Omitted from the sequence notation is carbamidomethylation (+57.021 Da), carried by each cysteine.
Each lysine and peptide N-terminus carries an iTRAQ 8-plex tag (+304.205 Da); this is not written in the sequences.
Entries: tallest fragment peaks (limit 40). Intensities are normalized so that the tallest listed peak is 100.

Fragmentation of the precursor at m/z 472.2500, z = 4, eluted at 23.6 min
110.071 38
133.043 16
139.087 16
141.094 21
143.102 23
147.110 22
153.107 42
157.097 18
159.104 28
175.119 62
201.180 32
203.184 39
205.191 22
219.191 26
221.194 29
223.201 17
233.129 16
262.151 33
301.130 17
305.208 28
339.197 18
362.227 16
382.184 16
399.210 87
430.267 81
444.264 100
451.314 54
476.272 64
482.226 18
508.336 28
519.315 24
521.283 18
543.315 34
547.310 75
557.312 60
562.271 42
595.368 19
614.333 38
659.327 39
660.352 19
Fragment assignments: y1 +R = 175.119, y2 +S = 262.151, y3 +H = 399.210, y4 +Y = 562.271, y5 +P = 659.327, b2 +TD = 521.283, b3 2+ +R = 339.197, b5 2+ +PL = 444.264, b7 2+ +PE = 557.312, b8 2+ +N = 614.333, y3-NH3 = 382.184, b3-NH3 = 660.352, internal YH = 301.130, Imm-H = 110.071
Proposed peptides:
#1 TDRPLPENPYHSR (prob. 0.99)
Modifications: only the fixed ones | Chemical formula: C75[13C]7H128N25[15N]O25 | Calculated mass: 1884.9749 Da | Intensity explained: 42% | Observed mass: 1884.971 Da

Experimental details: Material from Sus scrofa domesticus was analysed. The digest was prepared with trypsin. The spectra come from Orbitrap Fusion, and fragmentation was by HCD.